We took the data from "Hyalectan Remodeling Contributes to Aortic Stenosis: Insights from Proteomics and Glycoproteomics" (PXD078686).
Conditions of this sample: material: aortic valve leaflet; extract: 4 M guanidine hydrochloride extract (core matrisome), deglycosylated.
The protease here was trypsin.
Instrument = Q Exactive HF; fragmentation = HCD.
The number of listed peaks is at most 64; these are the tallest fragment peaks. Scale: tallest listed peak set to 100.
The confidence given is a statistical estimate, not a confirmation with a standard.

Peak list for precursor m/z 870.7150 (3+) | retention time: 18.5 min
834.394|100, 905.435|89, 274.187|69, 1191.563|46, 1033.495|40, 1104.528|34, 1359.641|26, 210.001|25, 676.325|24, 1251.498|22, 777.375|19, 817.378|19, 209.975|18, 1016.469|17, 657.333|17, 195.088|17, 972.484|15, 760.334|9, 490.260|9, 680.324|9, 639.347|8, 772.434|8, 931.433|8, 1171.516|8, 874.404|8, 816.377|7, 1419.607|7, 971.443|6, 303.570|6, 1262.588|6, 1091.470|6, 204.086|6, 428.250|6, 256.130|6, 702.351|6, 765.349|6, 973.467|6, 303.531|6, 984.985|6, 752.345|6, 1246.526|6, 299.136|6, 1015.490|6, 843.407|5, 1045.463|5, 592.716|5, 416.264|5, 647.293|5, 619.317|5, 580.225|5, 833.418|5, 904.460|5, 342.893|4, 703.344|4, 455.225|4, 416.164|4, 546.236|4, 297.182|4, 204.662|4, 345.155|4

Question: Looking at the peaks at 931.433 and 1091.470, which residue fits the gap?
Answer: The residue matching the gap of 160.037 is cysteine (C) with carbamidomethylation, residue mass 160.031.

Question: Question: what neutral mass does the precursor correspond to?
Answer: Computed: 2609.123 Da. Method: (m/z − 1.00728) × 3.

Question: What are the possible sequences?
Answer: GLKEQC(cam)TGGC(cam)C(cam)PASAQAGTGQ(deam)TDVR (95%)

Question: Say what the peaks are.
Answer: y2 at 274.187, y4 at 490.260, y6 at 676.325, y7 at 777.375, y8 at 834.394, y9 at 905.435, y10 at 1033.495, y11 at 1104.528, y12 at 1191.563, y13 at 1262.588, y14 at 1359.641, y14++ at 680.324, y15++ at 760.334, b4 at 428.250, b7 at 817.378, b8 at 874.404, b9 at 931.433, b10 at 1091.470, b10++ at 546.236, b11 at 1251.498, b13 at 1419.607, y8-H2O at 816.377, y10-H2O at 1015.490, y10-NH3 at 1016.469, internal PAS at 256.130, internal PASAQ at 455.225

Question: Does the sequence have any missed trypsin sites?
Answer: 1, C-terminal to K3.